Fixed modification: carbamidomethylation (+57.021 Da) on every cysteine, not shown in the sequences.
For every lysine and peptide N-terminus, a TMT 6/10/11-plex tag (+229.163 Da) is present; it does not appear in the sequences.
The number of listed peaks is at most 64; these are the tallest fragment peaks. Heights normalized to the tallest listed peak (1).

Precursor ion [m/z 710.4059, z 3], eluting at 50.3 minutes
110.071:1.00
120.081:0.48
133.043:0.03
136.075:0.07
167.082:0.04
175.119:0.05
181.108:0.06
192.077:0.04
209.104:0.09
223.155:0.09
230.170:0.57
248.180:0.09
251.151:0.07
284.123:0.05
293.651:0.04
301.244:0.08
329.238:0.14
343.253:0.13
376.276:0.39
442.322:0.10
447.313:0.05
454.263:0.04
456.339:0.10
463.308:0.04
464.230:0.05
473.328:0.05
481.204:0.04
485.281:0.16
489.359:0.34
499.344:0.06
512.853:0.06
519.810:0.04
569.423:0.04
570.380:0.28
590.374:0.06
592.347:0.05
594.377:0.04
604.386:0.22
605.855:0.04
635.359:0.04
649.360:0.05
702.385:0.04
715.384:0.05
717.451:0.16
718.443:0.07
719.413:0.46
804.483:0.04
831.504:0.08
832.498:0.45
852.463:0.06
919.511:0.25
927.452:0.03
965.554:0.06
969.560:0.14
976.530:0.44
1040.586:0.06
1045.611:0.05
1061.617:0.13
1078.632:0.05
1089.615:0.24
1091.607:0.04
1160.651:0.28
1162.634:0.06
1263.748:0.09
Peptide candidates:
  LMNRPQAILNCVNK (50%)
  something else (50%)
Identified fragments:
mz,ion
133.043,immonium C(cam)
230.170,tag ion
343.253,b1
376.276,y1
485.281,b6^2+
969.560,b6
976.530,y6
1040.586,b7
1089.615,y7
1160.651,y8

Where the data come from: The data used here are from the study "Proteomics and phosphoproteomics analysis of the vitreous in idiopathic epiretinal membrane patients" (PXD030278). Species of origin: Homo sapiens. Recorded for this sample: material: vitreous humor. Proteins were subjected to digestion with trypsin. MS2 spectra: HCD, acquired on Orbitrap Exploris 480.